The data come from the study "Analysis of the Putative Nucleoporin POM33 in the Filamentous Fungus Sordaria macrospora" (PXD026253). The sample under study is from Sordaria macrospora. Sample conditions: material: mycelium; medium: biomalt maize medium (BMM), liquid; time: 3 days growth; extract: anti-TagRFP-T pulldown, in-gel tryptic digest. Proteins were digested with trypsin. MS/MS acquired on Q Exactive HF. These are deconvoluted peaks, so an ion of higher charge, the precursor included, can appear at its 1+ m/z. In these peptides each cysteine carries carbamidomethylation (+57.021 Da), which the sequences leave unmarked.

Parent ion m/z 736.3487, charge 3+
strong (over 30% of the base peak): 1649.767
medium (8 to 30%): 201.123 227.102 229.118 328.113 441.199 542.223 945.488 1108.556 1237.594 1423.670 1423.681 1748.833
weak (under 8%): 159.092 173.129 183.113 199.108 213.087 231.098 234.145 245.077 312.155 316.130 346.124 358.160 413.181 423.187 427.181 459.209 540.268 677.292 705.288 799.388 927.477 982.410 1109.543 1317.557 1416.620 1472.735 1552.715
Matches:
#1 LDETVPEWEYPEKEEVSK [99%]
Modified residues: none | Molecular formula: C99H147N21O36 | Theoretical neutral mass: 2206.0318 Da | Error: -3.4 ppm | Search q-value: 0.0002 | Protein match: CRAL-TRIO domain-containing protein (SMACR_03703, A0A8S9A4I2) | Taxon: Sordaria macrospora
Fragment annotation: 1649.767 is y13; 945.488 is y8; 229.118 is b2; 542.223 is int(PEWE); 1108.556 is y9; 227.102 is int(PE); 1748.833 is y14; 1423.670 is y11; 328.113 is int(DET-H2O); 441.199 is b4-H2O; 201.123 is a2; 1237.594 is y10; 234.145 is y2; 346.124 is int(DET); 413.181 is int(PEW); 705.288 is int(PEWEY); 199.108 is int(PE-CO); 1552.715 is y12; 213.087 is int(ET-H2O); 245.077 is int(DE); 459.209 is b4; 358.160 is b3; 540.268 is b5-H2O; 316.130 is int(EW); 231.098 is int(ET); 159.092 is W immonium; 927.477 is y8-H2O